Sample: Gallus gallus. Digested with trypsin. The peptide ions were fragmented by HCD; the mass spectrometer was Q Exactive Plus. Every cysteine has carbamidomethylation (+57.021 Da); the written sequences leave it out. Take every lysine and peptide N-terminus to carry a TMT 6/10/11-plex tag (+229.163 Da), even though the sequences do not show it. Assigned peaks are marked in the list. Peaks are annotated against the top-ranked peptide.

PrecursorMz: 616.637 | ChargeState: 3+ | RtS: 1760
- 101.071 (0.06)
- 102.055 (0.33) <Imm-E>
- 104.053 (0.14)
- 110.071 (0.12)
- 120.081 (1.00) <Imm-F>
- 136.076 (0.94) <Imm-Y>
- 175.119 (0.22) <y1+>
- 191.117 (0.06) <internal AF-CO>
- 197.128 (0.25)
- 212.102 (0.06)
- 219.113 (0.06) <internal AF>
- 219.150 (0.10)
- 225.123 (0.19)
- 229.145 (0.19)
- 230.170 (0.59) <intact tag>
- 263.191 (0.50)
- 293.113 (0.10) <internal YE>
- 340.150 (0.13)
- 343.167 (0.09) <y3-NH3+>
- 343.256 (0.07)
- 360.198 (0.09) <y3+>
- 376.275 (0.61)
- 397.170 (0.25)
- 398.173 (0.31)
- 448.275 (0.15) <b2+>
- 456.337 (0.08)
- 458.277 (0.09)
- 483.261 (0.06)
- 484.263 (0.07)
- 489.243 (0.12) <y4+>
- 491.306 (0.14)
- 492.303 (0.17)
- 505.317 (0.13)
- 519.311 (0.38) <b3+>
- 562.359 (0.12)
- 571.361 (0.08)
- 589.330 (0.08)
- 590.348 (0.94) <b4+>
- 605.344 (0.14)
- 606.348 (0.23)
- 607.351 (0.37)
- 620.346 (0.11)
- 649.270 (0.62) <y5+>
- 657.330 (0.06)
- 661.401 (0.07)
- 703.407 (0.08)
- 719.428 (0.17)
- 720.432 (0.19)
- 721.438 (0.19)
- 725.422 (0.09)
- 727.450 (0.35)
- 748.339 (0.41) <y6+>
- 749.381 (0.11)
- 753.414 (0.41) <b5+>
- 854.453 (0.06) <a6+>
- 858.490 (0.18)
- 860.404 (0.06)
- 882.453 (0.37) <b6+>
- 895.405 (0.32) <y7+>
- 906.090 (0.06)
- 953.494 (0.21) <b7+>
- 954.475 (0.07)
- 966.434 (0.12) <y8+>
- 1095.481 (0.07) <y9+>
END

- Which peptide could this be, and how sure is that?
  FAAAYEAFVCENAR
Confidence: high, 99%

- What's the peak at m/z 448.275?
  m/z 448.275 is due to b2+, that is, the first 2 residues (FA), charge 1+.

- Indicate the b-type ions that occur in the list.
  b2, b3, b4, b5, b6 and b7.

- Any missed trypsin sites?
  No missed cleavages.

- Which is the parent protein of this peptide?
  Cadherin-11 (CDH11, O93319), residues 488 to 501.